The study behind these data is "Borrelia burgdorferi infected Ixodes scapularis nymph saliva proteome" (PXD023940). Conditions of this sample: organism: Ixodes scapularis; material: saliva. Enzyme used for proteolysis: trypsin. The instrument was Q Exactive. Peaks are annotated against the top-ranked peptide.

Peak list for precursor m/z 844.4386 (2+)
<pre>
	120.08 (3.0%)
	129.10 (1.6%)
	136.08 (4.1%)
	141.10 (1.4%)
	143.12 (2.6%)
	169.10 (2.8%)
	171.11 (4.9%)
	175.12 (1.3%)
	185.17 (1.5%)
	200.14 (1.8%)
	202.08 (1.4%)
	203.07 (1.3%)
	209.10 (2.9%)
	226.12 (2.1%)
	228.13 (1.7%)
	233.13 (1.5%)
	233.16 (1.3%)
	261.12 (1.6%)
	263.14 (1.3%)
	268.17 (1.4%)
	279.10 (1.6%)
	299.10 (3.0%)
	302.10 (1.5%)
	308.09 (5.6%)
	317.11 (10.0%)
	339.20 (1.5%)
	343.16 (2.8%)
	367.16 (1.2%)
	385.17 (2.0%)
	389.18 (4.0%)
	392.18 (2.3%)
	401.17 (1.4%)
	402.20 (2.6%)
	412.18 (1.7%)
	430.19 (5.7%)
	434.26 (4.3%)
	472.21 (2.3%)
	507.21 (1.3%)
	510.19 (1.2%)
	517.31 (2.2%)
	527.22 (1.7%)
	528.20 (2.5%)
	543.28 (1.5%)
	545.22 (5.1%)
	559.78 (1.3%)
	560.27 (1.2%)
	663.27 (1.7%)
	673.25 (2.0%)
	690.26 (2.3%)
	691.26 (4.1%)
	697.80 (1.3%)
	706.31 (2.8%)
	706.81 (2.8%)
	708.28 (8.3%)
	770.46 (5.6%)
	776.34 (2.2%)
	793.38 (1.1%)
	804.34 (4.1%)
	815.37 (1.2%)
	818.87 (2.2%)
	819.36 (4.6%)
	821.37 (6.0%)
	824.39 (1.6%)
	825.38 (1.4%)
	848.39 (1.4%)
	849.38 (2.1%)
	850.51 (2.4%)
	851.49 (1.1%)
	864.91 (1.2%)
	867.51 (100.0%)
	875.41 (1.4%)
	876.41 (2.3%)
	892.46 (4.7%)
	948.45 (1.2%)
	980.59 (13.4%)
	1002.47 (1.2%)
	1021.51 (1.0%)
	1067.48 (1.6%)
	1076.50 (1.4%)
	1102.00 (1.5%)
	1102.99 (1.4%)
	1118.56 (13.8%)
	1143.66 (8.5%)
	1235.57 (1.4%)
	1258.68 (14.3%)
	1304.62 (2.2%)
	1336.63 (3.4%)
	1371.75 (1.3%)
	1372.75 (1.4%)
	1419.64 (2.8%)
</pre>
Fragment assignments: y1 at 175.12; y5 at 517.31; y8 at 770.46; y9 at 867.51; y9++ at 434.26; y10 at 980.59; y11 at 1143.66; y12 at 1258.68; b2 at 203.07; b3 at 317.11; b4 at 430.19; b5 at 545.22; b6 at 708.28; b7 at 821.37; b3-H2O at 299.10; b4-H2O at 412.18; b5-H2O at 527.22; b5-NH3 at 528.20; b6-NH3 at 691.26; b7-NH3 at 804.34; a4 at 402.20; NI-CO internal at 200.14; SN internal at 202.08; NI internal at 228.13; DY internal at 279.10; NID internal at 343.16; IDY internal at 392.18; immonium Y at 136.08
Putative peptide: DSNIDYLPPGVLAGTR (confidence 99%)
Share of listed intensity explained: 62%
Bond coverage: 9 of 15
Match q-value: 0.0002
Species: Ixodes scapularis
Neutral mass: 1686.863 Da
Order not shown by the fragments: D1-S2, P9-V11, L12-T15